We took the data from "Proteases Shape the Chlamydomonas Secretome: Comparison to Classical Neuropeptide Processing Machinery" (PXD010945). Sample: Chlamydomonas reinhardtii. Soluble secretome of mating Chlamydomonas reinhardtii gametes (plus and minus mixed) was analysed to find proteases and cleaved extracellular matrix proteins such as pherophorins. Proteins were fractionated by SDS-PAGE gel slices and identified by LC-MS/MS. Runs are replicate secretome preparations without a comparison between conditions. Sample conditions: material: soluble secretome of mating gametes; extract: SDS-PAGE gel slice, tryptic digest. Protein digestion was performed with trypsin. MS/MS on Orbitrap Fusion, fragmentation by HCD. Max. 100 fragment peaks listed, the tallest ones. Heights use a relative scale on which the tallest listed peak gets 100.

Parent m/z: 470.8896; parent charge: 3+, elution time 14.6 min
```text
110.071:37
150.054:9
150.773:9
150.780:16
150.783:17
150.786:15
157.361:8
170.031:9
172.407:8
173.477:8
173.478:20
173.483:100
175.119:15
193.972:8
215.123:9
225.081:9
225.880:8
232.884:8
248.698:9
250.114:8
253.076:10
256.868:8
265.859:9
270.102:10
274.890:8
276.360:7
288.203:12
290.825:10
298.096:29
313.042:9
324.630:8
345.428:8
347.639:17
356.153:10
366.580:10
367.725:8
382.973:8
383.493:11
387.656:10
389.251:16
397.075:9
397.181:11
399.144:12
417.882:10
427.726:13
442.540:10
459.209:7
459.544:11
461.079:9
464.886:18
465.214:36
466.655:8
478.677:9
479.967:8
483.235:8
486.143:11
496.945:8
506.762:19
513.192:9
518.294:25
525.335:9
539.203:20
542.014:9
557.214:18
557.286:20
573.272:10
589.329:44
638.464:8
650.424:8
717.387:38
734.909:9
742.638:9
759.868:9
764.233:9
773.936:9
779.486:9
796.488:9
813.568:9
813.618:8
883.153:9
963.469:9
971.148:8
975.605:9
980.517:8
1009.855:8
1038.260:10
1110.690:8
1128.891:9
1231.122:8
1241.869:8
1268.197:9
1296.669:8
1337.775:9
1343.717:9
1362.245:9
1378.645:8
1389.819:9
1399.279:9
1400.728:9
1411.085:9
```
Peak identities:
y5: 589.329
y6: 717.387
Imm-H: 110.071
parent-NH3³⁺: 465.214
b2: 298.096
y4: 518.294
b5-H2O: 539.203
y10²⁺: 557.286
y9²⁺: 506.762
b5: 557.214
parent-H2O³⁺: 464.886
b6²⁺: 347.639
y3: 389.251
y1: 175.119
y7²⁺: 427.726
b3: 399.144
y2: 288.203
internal-HTSA: 397.181
a2: 270.102
Possible identities: {"C(cam)HTSAHQAETLR": "99%"}
PTMs: carbamidomethylation on C1 | Calculated mass: 1409.6470 Da | Mass error: -0.0 ppm | Explained intensity: 33% | Cleavages seen: 9 of 11 | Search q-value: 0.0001 | Organism: Chlamydomonas reinhardtii